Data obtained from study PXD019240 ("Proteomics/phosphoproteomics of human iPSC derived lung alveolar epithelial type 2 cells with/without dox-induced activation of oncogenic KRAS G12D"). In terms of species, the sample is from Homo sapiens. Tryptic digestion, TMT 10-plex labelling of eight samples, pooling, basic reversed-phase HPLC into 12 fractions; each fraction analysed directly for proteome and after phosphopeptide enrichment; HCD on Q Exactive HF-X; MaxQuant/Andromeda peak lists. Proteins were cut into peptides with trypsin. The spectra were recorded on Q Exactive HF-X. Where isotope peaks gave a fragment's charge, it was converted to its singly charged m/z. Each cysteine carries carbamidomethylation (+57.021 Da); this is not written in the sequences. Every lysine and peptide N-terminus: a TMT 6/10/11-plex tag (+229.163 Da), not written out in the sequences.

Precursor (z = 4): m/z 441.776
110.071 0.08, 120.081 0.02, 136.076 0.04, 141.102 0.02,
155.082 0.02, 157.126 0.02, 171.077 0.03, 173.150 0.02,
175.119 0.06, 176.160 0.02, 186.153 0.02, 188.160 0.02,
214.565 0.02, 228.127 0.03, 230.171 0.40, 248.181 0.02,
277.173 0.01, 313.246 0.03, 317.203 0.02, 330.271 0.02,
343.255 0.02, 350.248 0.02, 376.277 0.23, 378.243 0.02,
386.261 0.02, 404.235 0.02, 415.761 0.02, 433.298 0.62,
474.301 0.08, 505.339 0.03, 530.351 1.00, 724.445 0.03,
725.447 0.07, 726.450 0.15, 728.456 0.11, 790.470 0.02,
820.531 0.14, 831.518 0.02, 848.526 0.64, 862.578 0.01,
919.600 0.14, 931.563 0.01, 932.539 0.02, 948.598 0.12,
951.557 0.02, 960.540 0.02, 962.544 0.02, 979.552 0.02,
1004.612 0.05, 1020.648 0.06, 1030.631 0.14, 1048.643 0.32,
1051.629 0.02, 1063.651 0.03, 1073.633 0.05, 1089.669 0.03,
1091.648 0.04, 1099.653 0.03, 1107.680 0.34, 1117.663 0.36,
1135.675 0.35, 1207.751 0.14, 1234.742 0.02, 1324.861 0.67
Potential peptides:
1) SSSKVTSVPGK, 99%
PTMs: only the fixed ones | Elemental formula: C69[13C]12H141N16[15N]3O23 | Calculated monoisotopic mass: 1763.0761 Da | Matched intensity: 67% | Backbone bonds with an ion: 9 of 10 | Protein match: Zinc finger CCCH domain-containing protein 18 (ZC3H18, Q86VM9) | Observed mass: 1763.075 Da
Marked peaks:
110.071 0.08 = ?, 120.081 0.02 = ?, 136.076 0.04 = ?, 141.102 0.02 = ?,
155.082 0.02 = int PG, 157.126 0.02 = ?, 171.077 0.03 = ?, 173.150 0.02 = ?,
175.119 0.06 = ?, 176.160 0.02 = ?, 186.153 0.02 = ?, 188.160 0.02 = ?,
214.565 0.02 = ?, 228.127 0.03 = ?, 230.171 0.40 = whole tag, 248.181 0.02 = ?,
277.173 0.01 = ?, 313.246 0.03 = ?, 317.203 0.02 = b1, 330.271 0.02 = ?,
343.255 0.02 = ?, 350.248 0.02 = ?, 376.277 0.23 = y1, 378.243 0.02 = ?,
386.261 0.02 = ?, 404.235 0.02 = b2, 415.761 0.02 = b4-H2O++, 433.298 0.62 = y2,
474.301 0.08 = b5++, 505.339 0.03 = ?, 530.351 1.00 = y3, 724.445 0.03 = y10++,
725.447 0.07 = ?, 726.450 0.15 = ?, 728.456 0.11 = ?, 790.470 0.02 = ?,
820.531 0.14 = a4, 831.518 0.02 = ?, 848.526 0.64 = b4, 862.578 0.01 = ?,
919.600 0.14 = ?, 931.563 0.01 = ?, 932.539 0.02 = ?, 948.598 0.12 = ?,
951.557 0.02 = ?, 960.540 0.02 = ?, 962.544 0.02 = ?, 979.552 0.02 = ?,
1004.612 0.05 = ?, 1020.648 0.06 = a6, 1030.631 0.14 = b6-H2O, 1048.643 0.32 = b6,
1051.629 0.02 = ?, 1063.651 0.03 = ?, 1073.633 0.05 = ?, 1089.669 0.03 = ?,
1091.648 0.04 = ?, 1099.653 0.03 = ?, 1107.680 0.34 = a7, 1117.663 0.36 = b7-H2O,
1135.675 0.35 = b7, 1207.751 0.14 = ?, 1234.742 0.02 = b8, 1324.861 0.67 = ?